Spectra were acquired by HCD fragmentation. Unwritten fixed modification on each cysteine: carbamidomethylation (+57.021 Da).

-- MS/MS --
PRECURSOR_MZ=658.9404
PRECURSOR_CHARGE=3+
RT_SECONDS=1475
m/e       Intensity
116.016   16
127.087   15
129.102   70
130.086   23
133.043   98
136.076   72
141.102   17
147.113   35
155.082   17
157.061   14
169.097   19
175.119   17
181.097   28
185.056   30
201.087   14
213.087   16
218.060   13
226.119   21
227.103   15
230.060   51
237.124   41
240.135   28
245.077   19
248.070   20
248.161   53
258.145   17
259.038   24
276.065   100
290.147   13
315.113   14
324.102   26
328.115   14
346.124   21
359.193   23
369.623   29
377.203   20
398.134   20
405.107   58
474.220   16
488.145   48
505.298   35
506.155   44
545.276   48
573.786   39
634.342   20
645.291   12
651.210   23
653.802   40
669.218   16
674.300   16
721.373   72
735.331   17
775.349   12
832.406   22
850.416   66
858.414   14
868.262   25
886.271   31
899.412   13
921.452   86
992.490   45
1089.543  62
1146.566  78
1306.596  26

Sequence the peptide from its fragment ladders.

Precursor record: m/z 658.9404 | charge 3+ | neutral mass 1973.799 Da.

Series: y; read from: C-terminus; start: water plus a proton (19.018):
y1 147.113: +128.095 = K
y2 248.161: +101.048 = T
y3 377.203: +129.042 = E
y4 505.298: +128.095 = K
y5 634.342: +129.044 = E
y6 721.373: +87.031 = S
y7 850.416: +129.043 = E
y8 921.452: +71.036 = A
y9 992.490: +71.038 = A
y10 1089.543: +97.053 = P
y11 1146.566: +57.023 = G
y12 1306.596: +160.030 = C(+57.02)
From: last y ion; to: whole peptide (MH+); difference: 668.21 = an unresolved gap

From the N-terminus, the b series, with one proton (1.007) as its origin:
b2 276.065: +275.058 = tentatively C(+57.02) + D, order unknown
b3 405.107: +129.042 = E
b4 506.155: +101.048 = T
b5 669.218: +163.063 = Y
b7 886.271: +217.053 = tentatively C(+57.02) + G, order unknown

Together the steps give {275.058}ETYCGPAAESEKETK, with each open stretch written as its mass.

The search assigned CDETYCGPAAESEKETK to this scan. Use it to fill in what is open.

- C[+57.0215]D: calculated 275.058, observed 275.058
Whole peptide: calculated 1973.798 Da, measured 1973.799.

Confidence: 0.99
Peak labels:
276.065 b2
133.043 a1
921.452 y8
1146.566 y11
721.373 y6
136.076 imm Y
129.102 y1-H2O
850.416 y7
1089.543 y10
405.107 b3
248.161 y2
545.276 y10²⁺
488.145 b4-H2O
992.490 y9
506.155 b4
653.802 y12²⁺
573.786 y11²⁺
505.298 y4
147.113 y1
886.271 b7
240.135 internal PAA
1306.596 y12
324.102 internal YC
868.262 b7-H2O
130.086 y1-NH3
651.210 b5-H2O
359.193 y3-H2O
832.406 y7-H2O
346.124 internal DET
226.119 internal GPA
377.203 y3
634.342 y5
248.070 a2
169.097 internal PA
245.077 internal DE
155.082 internal GP
141.102 internal PA-CO
258.145 internal EK
735.331 y13²⁺
474.220 internal ESEK
669.218 b5
127.087 internal GP-CO
328.115 internal DET-H2O
201.087 internal AE
315.113 internal CGP
218.060 internal CG
645.291 y12-NH3²⁺